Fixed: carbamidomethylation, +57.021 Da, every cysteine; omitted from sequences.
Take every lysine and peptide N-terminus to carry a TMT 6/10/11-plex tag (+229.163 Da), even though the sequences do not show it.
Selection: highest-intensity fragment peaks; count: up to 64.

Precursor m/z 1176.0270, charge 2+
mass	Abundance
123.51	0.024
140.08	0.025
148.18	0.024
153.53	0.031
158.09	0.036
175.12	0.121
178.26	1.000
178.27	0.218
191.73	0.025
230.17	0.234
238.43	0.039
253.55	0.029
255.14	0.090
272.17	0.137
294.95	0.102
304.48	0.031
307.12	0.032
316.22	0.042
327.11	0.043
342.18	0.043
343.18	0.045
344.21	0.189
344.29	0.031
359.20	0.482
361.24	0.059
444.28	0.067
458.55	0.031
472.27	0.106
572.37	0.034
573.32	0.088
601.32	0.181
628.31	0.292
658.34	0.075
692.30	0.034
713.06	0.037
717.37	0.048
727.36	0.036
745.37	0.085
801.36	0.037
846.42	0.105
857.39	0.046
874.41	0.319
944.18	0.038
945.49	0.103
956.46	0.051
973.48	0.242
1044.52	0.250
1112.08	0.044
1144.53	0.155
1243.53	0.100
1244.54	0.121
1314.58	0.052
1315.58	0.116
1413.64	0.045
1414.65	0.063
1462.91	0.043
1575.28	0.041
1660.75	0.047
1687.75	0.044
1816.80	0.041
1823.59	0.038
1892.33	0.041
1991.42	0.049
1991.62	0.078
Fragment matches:
175.12,y1 +R
272.17,y2 +P
359.20,y3 +S
692.30,y6 +M[+15.9949]AD
344.21,b1 +N
472.27,b2 +Q
601.32,b3 +E
658.34,b4 +G
745.37,b5 +S
874.41,b6 +E
973.48,b7 +V
1044.52,b8 +A
158.09,y1-NH3
255.14,y2-NH3
342.18,y3-NH3
628.31,y6-CH4SO
1243.53,y12-CH4SO
1314.58,y13-CH4SO
1413.64,y14-CH4SO
727.36,b5-H2O
857.39,b6-NH3
956.46,b7-NH3
316.22,a1
444.28,a2
573.32,a3
717.37,a5
846.42,a6
945.49,a7
230.17,tag ion
1244.54,y12-CH4SO iso1
1414.65,y14-CH4SO iso1
Proposed sequence: NQEGSEVAPSCVGDM[+15.9949]ADSPR - confident
Modifications: oxidation on M15
Formula: C90[13C]4H152N27[15N]O38S2
Share of listed intensity explained: 59%
Bond coverage: 12 of 19
Neutral mass: 2350.039 Da
Order not fixed by the main ion series: P9-D14, M15-D17

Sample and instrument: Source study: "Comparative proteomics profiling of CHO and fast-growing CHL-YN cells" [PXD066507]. Species sampled: Cricetulus griseus. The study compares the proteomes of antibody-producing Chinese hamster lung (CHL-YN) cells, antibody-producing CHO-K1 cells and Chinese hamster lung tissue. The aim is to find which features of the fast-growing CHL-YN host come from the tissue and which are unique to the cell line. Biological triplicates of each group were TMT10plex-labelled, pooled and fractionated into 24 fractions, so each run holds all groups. Sample details: tmt channels: CHO-K1-IgG cells, CHL-YN-IgG cells, lung tissue (triplicates); fraction: 23. The protease here was trypsin. Acquired on Orbitrap Fusion Lumos with HCD.